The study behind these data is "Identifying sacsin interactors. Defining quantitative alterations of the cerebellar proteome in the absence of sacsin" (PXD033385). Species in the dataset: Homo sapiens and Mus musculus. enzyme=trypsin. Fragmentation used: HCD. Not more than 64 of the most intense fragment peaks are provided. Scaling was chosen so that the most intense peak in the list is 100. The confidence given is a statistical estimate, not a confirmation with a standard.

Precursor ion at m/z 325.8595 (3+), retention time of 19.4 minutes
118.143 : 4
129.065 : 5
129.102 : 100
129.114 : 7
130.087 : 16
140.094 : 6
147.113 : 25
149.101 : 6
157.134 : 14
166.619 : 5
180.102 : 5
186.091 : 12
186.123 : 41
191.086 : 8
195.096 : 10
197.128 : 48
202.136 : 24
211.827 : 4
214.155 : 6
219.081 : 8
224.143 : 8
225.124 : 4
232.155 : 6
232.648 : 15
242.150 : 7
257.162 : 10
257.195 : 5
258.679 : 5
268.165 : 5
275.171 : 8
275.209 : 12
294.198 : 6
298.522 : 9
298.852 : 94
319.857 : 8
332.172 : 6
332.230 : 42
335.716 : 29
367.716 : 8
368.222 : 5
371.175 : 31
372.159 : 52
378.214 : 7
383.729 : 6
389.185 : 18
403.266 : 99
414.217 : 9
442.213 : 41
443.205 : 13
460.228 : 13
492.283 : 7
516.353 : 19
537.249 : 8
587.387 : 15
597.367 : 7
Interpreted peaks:
| m/z | ion |
|---|---|
| 129.102 | y1-H2O |
| 403.266 | y4 |
| 372.159 | b3-NH3 |
| 332.230 | y3 |
| 186.123 | int GK |
| 442.213 | b4-H2O |
| 371.175 | b3-H2O |
| 335.716 | y7-CH4SO 2+ |
| 147.113 | y1 |
| 202.136 | y4 2+ |
| 516.353 | y5 |
| 389.185 | b3 |
| 130.087 | y1-NH3 |
| 587.387 | y6 |
| 460.228 | b4 |
| 275.209 | y2 |
| 257.162 | int AGK |
| 367.716 | y7 2+ |
| 191.086 | int M[Oxidation]A-CO |
| 319.857 | precursor-H2O 3+ |
| 224.143 | b2-H2O |
| 219.081 | int M[Oxidation]A |
| 242.150 | b2 |
| 214.155 | a2 |
| 294.198 | y6 2+ |
| 258.679 | y5 2+ |
| 129.065 | int AG |
| 166.619 | y3 2+ |
| 257.195 | y2-H2O |
| 225.124 | b2-NH3 |
Peptide: QLM[Oxidation]ALAGKK (confident, 99%)
Chemical formula: C42H78N12O12S; Matched intensity: 68%; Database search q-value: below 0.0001; Measured neutral mass: 974.557 Da; Order taken from the database: Q1-L2